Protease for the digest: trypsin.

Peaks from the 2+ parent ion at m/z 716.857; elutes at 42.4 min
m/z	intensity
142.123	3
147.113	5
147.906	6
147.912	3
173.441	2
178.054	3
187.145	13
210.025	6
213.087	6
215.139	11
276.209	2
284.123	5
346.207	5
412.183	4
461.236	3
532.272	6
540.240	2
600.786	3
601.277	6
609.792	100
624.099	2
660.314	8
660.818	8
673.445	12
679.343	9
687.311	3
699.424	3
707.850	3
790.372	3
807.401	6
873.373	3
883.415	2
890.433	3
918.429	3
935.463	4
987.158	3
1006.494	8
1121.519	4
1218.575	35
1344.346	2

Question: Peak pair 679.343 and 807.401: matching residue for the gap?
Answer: The two peaks differ by 128.058; this matches glutamine (Q), residue mass 128.059.

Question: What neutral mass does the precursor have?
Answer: Computed: 1431.699 Da. Method: (m/z − 1.00728) × 2.

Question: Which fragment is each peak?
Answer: y1+ +K (147.113); y3+ +AQ (346.207); y4+ +D (461.236); y5+ +A (532.272); y6+ +F (679.343); y7+ +Q (807.401); y8+ +Q (935.463); y9+ +A (1006.494); y10+ +D (1121.519); y11+ +P (1218.575); y11++ (609.792); y12++ +T (660.314); b2+ +IT (215.139); y7-NH3+ (790.372); y8-NH3+ (918.429); y11-H2O++ (600.786); y11-NH3++ (601.277); a2+ (187.145); prec-H2O++ (707.850); int PD (213.087); int PDA (284.123); int PDAQ (412.183); int PDAQQ (540.240); int PDAQQF (687.311); y12++ 13C (660.818)

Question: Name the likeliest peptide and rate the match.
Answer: ITPDAQQFADAQK (confidence 0.99)

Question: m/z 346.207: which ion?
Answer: The ion y3+ gives the peak at m/z 346.207; it corresponds to the last 3 residues (AQK), charge 1+.

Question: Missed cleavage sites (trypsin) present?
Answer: No site was missed.

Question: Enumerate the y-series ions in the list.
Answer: y1, y3, y4, y5, y6, y7, y8, y9, y10, y11 and y12.

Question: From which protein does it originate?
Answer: Type II secretion system protein GspE (gspE, A0A916KN17), residues 228 to 240.